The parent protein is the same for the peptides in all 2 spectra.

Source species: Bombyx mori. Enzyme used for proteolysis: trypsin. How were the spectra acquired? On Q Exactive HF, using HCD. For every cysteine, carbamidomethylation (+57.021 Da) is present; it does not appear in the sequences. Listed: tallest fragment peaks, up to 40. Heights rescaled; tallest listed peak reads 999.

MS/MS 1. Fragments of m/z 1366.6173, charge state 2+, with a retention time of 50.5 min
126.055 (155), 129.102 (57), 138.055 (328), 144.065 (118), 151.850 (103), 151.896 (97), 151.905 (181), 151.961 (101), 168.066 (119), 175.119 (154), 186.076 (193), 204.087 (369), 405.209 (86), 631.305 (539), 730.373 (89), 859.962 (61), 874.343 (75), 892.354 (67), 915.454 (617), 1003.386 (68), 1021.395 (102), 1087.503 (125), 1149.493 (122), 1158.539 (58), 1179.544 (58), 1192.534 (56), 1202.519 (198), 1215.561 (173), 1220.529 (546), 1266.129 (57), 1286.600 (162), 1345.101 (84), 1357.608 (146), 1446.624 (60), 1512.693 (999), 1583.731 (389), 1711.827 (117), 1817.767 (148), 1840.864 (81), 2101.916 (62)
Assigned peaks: y1 = 175.12; y3 = 405.21; y5 = 631.31; y6 = 730.37; y8 = 915.45; y10 = 1087.50; y11 = 1158.54; y12 = 1215.56; y13 = 1286.60; y15 = 1512.69; y16 = 1583.73; y17 = 1711.83; y18 = 1840.86; y23²⁺ = 1179.54; b9 = 892.35; b10 = 1021.40; b11 = 1149.49; b12 = 1220.53; b14 = 1446.62; b19 = 1817.77; b22 = 2101.92; b9-H2O = 874.34; b10-H2O = 1003.39; b12-H2O = 1202.52; a12 = 1192.53; parent-H2O²⁺ = 1357.61
Best hit: TGSEGETTEEKAPEAGAGDGQVPETER 99%

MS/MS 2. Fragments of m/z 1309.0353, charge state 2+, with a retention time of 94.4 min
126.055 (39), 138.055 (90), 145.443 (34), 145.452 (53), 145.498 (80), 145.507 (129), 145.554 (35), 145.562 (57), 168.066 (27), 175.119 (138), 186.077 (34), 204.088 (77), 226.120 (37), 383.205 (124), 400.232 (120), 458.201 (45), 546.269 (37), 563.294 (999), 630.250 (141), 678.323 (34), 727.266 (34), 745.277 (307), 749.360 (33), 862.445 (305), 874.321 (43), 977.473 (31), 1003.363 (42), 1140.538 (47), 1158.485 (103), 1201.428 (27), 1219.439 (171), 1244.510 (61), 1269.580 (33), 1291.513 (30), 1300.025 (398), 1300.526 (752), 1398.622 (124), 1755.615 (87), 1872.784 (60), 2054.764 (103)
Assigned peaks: y1 = 175.12; y3 = 400.23; y4 = 563.29; y5 = 678.32; y6 = 749.36; y7 = 862.45; y8 = 977.47; y9 = 1140.54; y10 = 1269.58; y11 = 1398.62; y15 = 1872.78; y19²⁺ = 1158.49; y21²⁺ = 1244.51; b4 = 458.20; b6 = 630.25; b7 = 745.28; b8 = 874.32; b9 = 1003.36; b11 = 1219.44; b15 = 1755.62; b18 = 2054.76; y3-NH3 = 383.21; y4-NH3 = 546.27; b7-H2O = 727.27; b11-H2O = 1201.43; parent-H2O²⁺ = 1300.03; parent-NH3²⁺ = 1300.53; int PQ = 226.12
Best hit: EGDRGDDEETDEEYDLADYPQR 99%

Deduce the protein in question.
Vasa intronic protein (101741313, H9JB09).

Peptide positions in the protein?
TGSEGETTEEKAPEAGAGDGQVPETER (217-243), EGDRGDDEETDEEYDLADYPQR (297-318).

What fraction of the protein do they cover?
Together they cover 49 out of 389 residues (13%).